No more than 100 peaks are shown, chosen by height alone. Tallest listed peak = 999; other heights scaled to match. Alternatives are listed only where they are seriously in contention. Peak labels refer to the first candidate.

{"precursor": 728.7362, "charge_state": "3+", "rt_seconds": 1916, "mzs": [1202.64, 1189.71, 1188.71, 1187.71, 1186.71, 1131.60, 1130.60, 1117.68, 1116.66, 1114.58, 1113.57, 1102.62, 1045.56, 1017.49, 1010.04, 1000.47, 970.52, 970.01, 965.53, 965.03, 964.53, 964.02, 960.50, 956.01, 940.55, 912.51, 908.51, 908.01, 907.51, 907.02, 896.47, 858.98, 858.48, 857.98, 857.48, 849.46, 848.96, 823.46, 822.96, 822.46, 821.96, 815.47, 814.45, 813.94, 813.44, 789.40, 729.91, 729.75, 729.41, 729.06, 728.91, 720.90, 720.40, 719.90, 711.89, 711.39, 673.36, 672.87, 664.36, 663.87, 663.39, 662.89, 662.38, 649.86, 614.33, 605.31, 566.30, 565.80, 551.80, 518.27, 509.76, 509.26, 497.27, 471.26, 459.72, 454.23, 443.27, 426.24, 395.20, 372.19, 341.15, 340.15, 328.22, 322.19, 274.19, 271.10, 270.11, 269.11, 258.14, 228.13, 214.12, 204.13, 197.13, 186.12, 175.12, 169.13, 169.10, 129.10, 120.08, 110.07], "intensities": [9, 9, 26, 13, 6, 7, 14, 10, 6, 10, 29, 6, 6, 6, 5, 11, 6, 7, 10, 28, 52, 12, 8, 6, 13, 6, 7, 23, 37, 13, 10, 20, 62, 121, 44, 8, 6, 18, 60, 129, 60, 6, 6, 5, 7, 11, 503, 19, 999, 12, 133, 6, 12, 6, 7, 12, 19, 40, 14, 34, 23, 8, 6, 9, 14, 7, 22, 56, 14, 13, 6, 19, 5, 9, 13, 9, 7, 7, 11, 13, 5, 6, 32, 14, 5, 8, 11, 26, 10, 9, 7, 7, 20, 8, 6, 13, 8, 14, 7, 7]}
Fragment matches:
175.12	y1
322.19	y2
821.96	y13^2
857.48	y14^2
907.02	y15^2
964.02	y16^2
258.14	b3
372.19	b4
471.26	b5
813.44	y13-17^2
848.96	y14-17^2
454.23	b5-17
110.07	immonium H
120.08	immonium F
813.94	y13-17^2+i
814.45	y13-17^2+2i
849.46	y14-17^2+i
First choice: SGLNVAPIITHRLPYTEFR (prob. 90%)
Backbone bonds with an ion: 6 of 18; Protein match: L-threonine 3-dehydrogenase (tdh, B2UMC7); Species: Akkermansia muciniphila; Neutral mass: 2183.187 Da

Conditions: The sample comes from Akkermansia muciniphila ATCC BAA-835. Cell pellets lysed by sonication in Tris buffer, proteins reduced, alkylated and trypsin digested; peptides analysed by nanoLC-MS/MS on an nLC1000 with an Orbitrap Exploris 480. The sample: strain: MucT (ATCC BAA-835); material: cells; medium: basal medium; treatment: vehicle control; time: 21 h. Cleavage enzyme: trypsin. Acquisition: HCD on Orbitrap Exploris 480.